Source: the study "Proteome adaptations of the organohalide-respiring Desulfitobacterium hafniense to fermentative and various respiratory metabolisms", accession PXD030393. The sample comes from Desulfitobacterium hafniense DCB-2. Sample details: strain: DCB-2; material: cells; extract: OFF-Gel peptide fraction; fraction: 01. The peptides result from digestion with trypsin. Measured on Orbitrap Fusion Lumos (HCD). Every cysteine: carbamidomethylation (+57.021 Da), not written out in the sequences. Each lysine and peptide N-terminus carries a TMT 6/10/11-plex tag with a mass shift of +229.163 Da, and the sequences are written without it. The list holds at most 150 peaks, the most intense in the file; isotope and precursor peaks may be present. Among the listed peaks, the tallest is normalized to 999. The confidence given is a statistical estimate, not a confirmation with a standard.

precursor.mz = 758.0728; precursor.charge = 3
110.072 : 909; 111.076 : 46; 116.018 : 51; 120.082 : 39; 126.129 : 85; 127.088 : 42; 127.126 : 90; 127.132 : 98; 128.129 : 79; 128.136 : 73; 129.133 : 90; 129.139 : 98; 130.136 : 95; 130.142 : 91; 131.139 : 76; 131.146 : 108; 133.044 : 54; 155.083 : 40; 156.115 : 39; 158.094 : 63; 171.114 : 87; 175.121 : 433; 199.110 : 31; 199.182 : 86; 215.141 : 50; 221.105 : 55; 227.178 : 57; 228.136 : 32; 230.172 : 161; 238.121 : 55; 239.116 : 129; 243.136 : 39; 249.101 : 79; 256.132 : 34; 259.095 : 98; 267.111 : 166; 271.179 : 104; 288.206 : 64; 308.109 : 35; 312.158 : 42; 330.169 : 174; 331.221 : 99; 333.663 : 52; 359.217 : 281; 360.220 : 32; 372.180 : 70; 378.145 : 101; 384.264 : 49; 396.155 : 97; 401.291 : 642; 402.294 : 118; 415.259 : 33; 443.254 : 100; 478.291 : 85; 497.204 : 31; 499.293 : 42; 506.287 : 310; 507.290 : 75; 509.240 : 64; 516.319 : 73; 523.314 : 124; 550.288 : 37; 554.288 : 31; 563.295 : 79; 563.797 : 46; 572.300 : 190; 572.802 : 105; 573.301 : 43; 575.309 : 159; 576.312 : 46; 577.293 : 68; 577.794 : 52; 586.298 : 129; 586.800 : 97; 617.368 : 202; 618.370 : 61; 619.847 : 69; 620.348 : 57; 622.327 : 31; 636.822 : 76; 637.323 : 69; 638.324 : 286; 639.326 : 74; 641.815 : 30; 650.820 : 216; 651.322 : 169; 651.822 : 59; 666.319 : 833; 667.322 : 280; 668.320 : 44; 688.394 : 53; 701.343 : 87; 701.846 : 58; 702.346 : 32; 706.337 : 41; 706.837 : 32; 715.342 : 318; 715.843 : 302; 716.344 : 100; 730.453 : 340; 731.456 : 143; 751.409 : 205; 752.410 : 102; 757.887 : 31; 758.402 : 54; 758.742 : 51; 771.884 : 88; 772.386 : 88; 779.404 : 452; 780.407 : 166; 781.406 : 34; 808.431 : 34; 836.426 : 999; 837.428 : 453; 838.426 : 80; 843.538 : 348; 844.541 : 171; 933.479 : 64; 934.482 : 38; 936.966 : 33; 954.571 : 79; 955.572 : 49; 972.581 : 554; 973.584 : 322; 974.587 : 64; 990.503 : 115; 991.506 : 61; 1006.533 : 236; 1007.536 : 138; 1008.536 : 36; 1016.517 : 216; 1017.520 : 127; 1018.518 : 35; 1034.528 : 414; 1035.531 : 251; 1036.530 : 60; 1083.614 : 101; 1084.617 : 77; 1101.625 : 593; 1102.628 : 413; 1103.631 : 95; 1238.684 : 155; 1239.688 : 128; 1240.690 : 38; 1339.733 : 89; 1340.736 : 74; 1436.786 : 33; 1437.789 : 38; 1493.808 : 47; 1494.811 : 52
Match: EFCLGPTHEEIITDLIR 0.99
Elemental formula: C98[13C]4H163N24[15N]O31S | Monoisotopic mass: 2271.1772 Da | Matched intensity: 91% | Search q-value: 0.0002 | Protein match: Proline--tRNA ligase (proS, B8FR28) | Position in protein: 103-119
Peaks accounted for:
* 175.121 = y1
* 288.206 = y2
* 401.291 = y3
* 516.319 = y4
* 617.368 = y5
* 730.453 = y6
* 843.538 = y7
* 972.581 = y8
* 1101.625 = y9
* 1238.684 = y10
* 619.847 = y10 2+
* 1339.733 = y11
* 1436.786 = y12
* 1493.808 = y13
* 359.217 = b1
* 506.287 = b2
* 666.319 = b3
* 779.404 = b4
* 836.426 = b5
* 933.479 = b6
* 1034.528 = b7
* 586.298 = b8 2+
* 650.820 = b9 2+
* 715.342 = b10 2+
* 771.884 = b11 2+
* 158.094 = y1-NH3
* 271.179 = y2-NH3
* 384.264 = y3-NH3
* 499.293 = y4-NH3
* 954.571 = y8-H2O
* 1083.614 = y9-H2O
* 1016.517 = b7-H2O
* 577.293 = b8-H2O 2+
* 641.815 = b9-H2O 2+
* 706.337 = b10-H2O 2+
* 331.221 = a1
* 478.291 = a2
* 638.324 = a3
* 751.409 = a4
* 808.431 = a5
* 1006.533 = a7
* 127.088 = internal GP-CO
* 155.083 = internal GP
* 171.114 = internal LG
* 199.110 = internal PT
* 199.182 = internal II-CO
* 215.141 = internal IT
* 221.105 = internal TH-H2O
* 227.178 = internal II
* 238.121 = internal GPT-H2O
* 239.116 = internal TH
* 243.136 = internal EI
* 249.101 = internal HE-H2O
* 256.132 = internal GPT
* 259.095 = internal EE
* 267.111 = internal HE
* 308.109 = internal FC
* 312.158 = internal ITD-H2O
* 330.169 = internal ITD
* 372.180 = internal EEI
* 378.145 = internal HEE-H2O
* 396.155 = internal HEE
* 443.254 = internal IITD
* 497.204 = internal THEE
* 509.240 = internal HEEI
* 110.072 = immonium H
* 120.082 = immonium F
* 133.044 = immonium C(cam)
* 230.172 = tag ion
* 126.129 = reporter
* 127.126 = reporter
* 127.132 = reporter
* 128.129 = reporter
* 128.136 = reporter
* 129.133 = reporter
* 129.139 = reporter
* 130.136 = reporter
* 130.142 = reporter
* 131.139 = reporter
* 131.146 = reporter
* 111.076 = immonium H iso1
* 360.220 = b1 iso1
* 402.294 = y3 iso1
* 507.290 = b2 iso1
* 577.794 = b8-H2O 2+ iso1
* 586.800 = b8 2+ iso1
* 618.370 = y5 iso1
* 620.348 = y10 2+ iso1
* 639.326 = a3 iso1
* 651.322 = b9 2+ iso1
* 651.822 = b9 2+ iso2
* 667.322 = b3 iso1
* 668.320 = b3 iso2
* 706.837 = b10-H2O 2+ iso1
* 715.843 = b10 2+ iso1
* 716.344 = b10 2+ iso2
* 731.456 = y6 iso1
* 752.410 = a4 iso1
* 772.386 = b11 2+ iso1
* 780.407 = b4 iso1
* 781.406 = b4 iso2
* 837.428 = b5 iso1
* 838.426 = b5 iso2
* 844.541 = y7 iso1
* 934.482 = b6 iso1
* 955.572 = y8-H2O iso1
* 973.584 = y8 iso1
* 974.587 = y8 iso2
* 1007.536 = a7 iso1
* 1008.536 = a7 iso2
* 1017.520 = b7-H2O iso1
* 1018.518 = b7-H2O iso2
* 1035.531 = b7 iso1
* 1036.530 = b7 iso2
* 1084.617 = y9-H2O iso1
* 1102.628 = y9 iso1
* 1103.631 = y9 iso2
* 1239.688 = y10 iso1
* 1240.690 = y10 iso2
* 1340.736 = y11 iso1
* 1437.789 = y12 iso1
* 1494.811 = y13 iso1